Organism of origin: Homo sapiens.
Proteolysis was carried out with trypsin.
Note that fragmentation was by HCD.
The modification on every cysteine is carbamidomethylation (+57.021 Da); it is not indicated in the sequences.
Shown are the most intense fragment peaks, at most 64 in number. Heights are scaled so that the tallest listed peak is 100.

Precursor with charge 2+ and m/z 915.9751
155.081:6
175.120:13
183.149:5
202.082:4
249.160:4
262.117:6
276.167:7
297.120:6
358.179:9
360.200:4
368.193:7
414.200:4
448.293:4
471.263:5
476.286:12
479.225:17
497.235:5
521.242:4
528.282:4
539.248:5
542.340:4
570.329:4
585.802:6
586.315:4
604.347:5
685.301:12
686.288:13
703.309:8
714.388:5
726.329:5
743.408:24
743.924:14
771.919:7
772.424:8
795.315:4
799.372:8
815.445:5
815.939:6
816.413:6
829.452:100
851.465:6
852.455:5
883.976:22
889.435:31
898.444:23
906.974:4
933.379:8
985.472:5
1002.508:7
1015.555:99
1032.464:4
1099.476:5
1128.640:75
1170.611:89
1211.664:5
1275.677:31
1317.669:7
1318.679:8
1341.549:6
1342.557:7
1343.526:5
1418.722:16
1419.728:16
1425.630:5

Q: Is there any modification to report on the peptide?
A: Yes. Modification(s): oxidation on M7.

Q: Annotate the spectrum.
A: GP internal 155.081, y1 175.120, b2 202.082, y2 276.167, PLM(+15.99) internal 358.179, PLM(+15.99)L internal 471.263, y4 476.286, b6-NH3 539.248, y5 604.347, b7-H2O 685.301, b7-NH3 686.288, b7 703.309, y6-H2O 714.388, y13^2+ 743.408, y14^2+ 771.919, y14^2+ isotope 772.424, b8-NH3 799.372, y15^2+ 815.445, y7 829.452, b9-CH4SO 851.465, parent-CH4SO^2+ 883.976, b9-NH3 898.444, parent-H2O^2+ 906.974, b10-NH3 985.472, b10 1002.508, y9 1015.555, y10 1128.640, y11 1275.677

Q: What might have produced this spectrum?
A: SNSGPLM(+15.99)LVSPQQTVTR [0.99]

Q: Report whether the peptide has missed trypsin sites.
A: Zero missed sites.

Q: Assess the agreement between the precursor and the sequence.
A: The m/z should be 915.9726 in theory, so the error is +2.8 ppm.

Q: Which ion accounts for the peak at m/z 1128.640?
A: The identity of the m/z 1128.640 peak is y10: the last 10 residues (LVSPQQTVTR), charge 1+.